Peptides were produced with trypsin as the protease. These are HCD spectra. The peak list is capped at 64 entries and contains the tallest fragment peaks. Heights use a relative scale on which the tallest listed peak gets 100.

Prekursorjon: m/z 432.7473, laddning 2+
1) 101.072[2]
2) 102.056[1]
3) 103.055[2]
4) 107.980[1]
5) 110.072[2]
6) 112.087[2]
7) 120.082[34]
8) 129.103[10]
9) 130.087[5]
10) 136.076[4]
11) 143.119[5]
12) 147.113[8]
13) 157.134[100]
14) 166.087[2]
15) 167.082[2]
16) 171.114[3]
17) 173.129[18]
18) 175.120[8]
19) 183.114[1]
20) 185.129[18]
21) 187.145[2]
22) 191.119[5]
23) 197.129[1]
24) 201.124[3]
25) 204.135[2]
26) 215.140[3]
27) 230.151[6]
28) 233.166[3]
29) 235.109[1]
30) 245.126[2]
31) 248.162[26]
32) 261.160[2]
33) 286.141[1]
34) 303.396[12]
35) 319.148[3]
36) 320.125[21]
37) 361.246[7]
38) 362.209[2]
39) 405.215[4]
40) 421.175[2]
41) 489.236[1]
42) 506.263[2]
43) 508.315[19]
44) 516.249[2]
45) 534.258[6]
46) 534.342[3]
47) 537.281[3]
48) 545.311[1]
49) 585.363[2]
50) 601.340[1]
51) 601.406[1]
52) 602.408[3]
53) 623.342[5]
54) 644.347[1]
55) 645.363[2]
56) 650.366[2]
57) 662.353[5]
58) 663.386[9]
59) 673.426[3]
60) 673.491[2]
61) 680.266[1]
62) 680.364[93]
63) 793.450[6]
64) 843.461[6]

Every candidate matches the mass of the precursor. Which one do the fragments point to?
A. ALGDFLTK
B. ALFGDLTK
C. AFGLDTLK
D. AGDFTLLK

A
b and y ions that find a matching peak: 8 for A, 6 for B, 3 for C and 2 for D.

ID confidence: 99%
Peak labels: 147.113 is y1; 248.162 is y2; 361.246 is y3; 508.315 is y4; 623.342 is y5; 680.364 is y6; 793.450 is y7; 185.129 is b2; 129.103 is y1-H2O; 130.087 is y1-NH3; 230.151 is y2-H2O; 662.353 is y6-H2O; 157.134 is a2; 143.119 is internal LG-CO; 171.114 is internal LG; 187.145 is internal LT-CO; 197.129 is internal LT-H2O; 215.140 is internal LT; 233.166 is internal FL-CO; 261.160 is internal FL; 286.141 is internal LGD; 320.125 is internal GDF; 362.209 is internal FLT; 120.082 is immonium F